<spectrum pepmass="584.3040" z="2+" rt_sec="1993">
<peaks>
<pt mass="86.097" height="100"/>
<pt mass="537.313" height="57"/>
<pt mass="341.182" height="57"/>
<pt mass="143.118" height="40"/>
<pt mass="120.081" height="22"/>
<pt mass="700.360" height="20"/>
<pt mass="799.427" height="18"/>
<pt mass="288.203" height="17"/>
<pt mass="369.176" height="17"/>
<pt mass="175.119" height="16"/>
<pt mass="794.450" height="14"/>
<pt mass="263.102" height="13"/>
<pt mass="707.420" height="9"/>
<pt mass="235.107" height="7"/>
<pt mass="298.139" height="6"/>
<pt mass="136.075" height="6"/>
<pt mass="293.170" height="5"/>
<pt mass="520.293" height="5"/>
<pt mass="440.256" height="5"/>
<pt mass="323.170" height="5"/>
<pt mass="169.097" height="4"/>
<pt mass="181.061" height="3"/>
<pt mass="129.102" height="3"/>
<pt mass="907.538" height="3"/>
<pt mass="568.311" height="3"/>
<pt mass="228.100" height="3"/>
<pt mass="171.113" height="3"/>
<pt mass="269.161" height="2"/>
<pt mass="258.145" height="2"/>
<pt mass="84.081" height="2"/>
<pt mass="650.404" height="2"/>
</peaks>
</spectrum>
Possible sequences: {"(pyro)-QSGIVDPAELR": "99%"}
Modified residues: cyclisation to pyroglutamate on the N-terminus
Chemical formula: C50H82N14O18
Intensity explained: 67%
Backbone bonds with an ion: 5 of 10
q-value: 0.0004
Source protein: GIPL galf transferase (LMXM_31_3990, E9B3H7)
Taxon: Leishmania mexicana
Residues the ladder does not order: Q1-I4, P7-E9
Labelled peaks:
86.10 → imm. L/I
341.18 → a4
143.12 → int(GI-CO)
700.36 → y6
799.43 → y7
288.20 → y2
369.18 → b4
175.12 → y1
298.14 → int(PAE)
293.17 → y5++
169.10 → int(PA)
181.06 → b2-H2O
568.31 → y5-NH3
228.10 → a3
171.11 → int(GI)
258.15 → int(SGI)

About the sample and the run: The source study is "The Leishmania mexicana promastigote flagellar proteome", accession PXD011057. The analysed material came from Leishmania mexicana MHOM/GT/2001/U1103. Calcium shock and shearing, sucrose gradient centrifugation, 1% octylglucoside soluble/insoluble split; SDS-PAGE lanes cut into eight gel slices, TCEP/iodoacetamide, PNGase F deglycosylation, trypsin digestion, C18 desalting; Ultimate 3000 RSLCnano coupled to Q Exactive Orbitrap. Proteins were subjected to digestion with trypsin. Measured on Q Exactive.